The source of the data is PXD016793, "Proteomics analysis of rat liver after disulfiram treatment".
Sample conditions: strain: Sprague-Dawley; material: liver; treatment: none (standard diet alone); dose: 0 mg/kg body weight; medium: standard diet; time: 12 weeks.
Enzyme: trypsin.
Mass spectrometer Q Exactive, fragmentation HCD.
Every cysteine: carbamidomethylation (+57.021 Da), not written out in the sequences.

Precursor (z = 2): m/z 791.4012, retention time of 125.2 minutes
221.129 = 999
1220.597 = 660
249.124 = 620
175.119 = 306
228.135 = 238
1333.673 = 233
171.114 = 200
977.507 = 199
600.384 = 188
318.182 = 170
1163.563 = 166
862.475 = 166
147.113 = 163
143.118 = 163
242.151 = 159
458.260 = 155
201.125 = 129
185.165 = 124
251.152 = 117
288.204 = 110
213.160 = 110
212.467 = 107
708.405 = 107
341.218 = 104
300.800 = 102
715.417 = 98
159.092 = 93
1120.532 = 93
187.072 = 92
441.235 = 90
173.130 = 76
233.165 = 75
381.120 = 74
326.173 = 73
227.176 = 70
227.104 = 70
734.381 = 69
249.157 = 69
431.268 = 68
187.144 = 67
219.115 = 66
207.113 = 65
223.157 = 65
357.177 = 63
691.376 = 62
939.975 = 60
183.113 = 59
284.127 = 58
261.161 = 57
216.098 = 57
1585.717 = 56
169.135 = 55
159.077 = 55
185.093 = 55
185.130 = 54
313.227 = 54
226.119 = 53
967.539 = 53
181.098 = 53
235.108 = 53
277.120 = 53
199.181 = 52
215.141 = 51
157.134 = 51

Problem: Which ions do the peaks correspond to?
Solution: 175.119 is y1, 288.204 is y2, 600.384 is y5, 715.417 is y6, 862.475 is y7, 977.507 is y8, 1163.563 is y10, 1220.597 is y11, 1333.673 is y12, 249.124 is b2, 221.129 is a2, 143.118 is int(LG-CO), 157.134 is int(AL-CO), 159.077 is int(GE-CO), 171.114 is int(LG), 185.130 is int(AL), 187.072 is int(GE), 199.181 is int(LL-CO), 227.176 is int(LL), 228.135 is int(LGG), 233.165 is int(FL-CO), 261.161 is int(FL), 318.182 is int(FLG), 357.177 is int(LGGE)

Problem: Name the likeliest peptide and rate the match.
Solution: TFLGGEDFDQALLR 99%